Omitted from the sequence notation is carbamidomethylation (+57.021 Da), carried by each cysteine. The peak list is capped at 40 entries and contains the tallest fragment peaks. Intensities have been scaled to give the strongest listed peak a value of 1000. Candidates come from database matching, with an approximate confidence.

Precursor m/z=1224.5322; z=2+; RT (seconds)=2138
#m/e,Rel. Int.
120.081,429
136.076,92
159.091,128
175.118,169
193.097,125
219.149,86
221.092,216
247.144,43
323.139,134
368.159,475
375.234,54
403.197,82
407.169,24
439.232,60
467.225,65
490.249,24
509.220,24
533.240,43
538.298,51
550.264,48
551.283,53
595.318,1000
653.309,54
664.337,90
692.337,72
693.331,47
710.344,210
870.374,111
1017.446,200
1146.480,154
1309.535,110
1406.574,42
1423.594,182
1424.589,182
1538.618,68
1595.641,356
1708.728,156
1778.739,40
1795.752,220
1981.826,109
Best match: GYFVWSLGDNYEFCN(deam)GYTVR [0.99]
PTMs: deamidation on N15
Chemical formula: C113H150N26O34S
Precursor mass error: -1.2 ppm
Explained intensity: 90%
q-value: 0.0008
Fragment annotation:
120.081: Imm-F
136.076: Imm-Y
159.091: Imm-W
175.118: y1
193.097: a2
219.149: int(FV-CO)
221.092: b2
247.144: int(FV)
368.159: b3
375.234: y3
439.232: a4
467.225: b4
538.298: y4
595.318: y5
653.309: b5
692.337: y6-H2O
710.344: y6
870.374: y7
1017.446: y8
1146.480: y9
1309.535: y10
1406.574: y11-NH3
1423.594: y11
1424.589: y11 iso1
1538.618: y12
1595.641: y13
1708.728: y14
1778.739: y15-NH3
1795.752: y15
1981.826: y16

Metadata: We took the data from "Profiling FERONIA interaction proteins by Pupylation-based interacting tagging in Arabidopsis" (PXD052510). Sample: Arabidopsis thaliana. Conditions of this sample: strain: Col-0; extract: anti-FLAG immunoprecipitation of pupylated proteins. Protein digestion was performed with trypsin. For these measurements the instrument was Orbitrap Fusion Lumos and fragmentation was done by HCD.